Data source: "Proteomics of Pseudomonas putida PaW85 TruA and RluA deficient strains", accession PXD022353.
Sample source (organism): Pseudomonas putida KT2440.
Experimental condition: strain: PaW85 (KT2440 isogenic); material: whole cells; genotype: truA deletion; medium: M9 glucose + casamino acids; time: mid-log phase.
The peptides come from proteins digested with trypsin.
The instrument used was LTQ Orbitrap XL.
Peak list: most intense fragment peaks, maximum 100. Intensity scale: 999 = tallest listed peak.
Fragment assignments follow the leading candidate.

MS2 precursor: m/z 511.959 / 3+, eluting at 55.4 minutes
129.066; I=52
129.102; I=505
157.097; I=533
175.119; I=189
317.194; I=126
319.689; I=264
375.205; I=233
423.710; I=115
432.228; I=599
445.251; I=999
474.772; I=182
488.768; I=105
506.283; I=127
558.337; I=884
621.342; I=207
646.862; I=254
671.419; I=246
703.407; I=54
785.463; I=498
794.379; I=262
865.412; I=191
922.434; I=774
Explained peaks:
175.12	y1 +R
317.19	y3 +AA
445.25	y4 +Q
558.34	y5 +I
671.42	y6 +L
785.46	y7 +N
646.86	y11++
703.41	y12++ +L
129.07	b2 +GA
621.34	b6
375.21	b7++ +Q
432.23	b8++ +N
488.77	b9++ +L
423.71	b8-NH3++
506.28	p-NH3+++
Peptide: GALKNHQNLIQAAR [0.99]
PTMs: none | Elemental formula: C65H112N24O19 | Matched intensity: 63% | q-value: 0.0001 | Source protein: Bifunctional protein HldE (hldE, Q88D93) | Protein's organism: Pseudomonas putida | Neutral mass: 1532.855 Da